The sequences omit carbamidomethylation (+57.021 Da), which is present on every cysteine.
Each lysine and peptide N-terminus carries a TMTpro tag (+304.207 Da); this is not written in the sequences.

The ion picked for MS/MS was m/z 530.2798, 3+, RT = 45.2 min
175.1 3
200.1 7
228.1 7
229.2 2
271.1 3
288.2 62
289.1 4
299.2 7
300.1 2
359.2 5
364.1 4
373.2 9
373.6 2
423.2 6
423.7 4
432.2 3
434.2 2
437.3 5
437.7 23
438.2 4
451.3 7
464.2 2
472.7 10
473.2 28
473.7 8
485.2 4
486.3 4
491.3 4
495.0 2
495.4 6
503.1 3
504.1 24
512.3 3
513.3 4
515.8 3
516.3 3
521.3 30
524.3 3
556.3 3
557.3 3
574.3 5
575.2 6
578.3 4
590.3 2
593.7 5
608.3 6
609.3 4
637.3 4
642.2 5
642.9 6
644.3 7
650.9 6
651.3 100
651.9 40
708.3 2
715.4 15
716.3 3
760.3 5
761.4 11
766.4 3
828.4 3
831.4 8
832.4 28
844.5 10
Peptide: ESSHEALQDLR
P(correct): 0.99
Mods: only the fixed ones | Formula: C60[13C]7H110N18[15N]2O24 | Monoisotopic mass: 1587.8177 Da | Mass error: -0.1 ppm | Share of listed intensity explained: 52% | Backbone bonds with an ion: 8 of 10 | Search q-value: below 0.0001 | Protein: histidine kinase (KY5_6620, A0A291QJA7) | Organism: Streptomyces formicae
What each peak is: y1 = 175.1 | y2 = 288.2 | y5 = 644.3 | y6 = 715.4 | y7 = 844.5 | y8++ = 491.3 | y10++ = 578.3 | b1 = 434.2 | b2 = 521.3 | b3 = 608.3 | b4++ = 373.2 | b5++ = 437.7 | b6++ = 473.2 | b9++ = 651.3 | y2-NH3 = 271.1 | y4-H2O = 513.3 | b3-H2O = 590.3 | y6 iso1 = 716.3

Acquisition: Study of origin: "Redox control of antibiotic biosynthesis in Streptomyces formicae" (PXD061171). Organism of origin: Streptomyces formicae. Sample conditions: material: whole-cell biomass; medium: SFM agar; time: 5 days growth. Enzyme: trypsin. Fragmentation was carried out by CID, with Orbitrap Eclipse as the instrument. The fragment scans are low resolution (about ±0.5 m/z).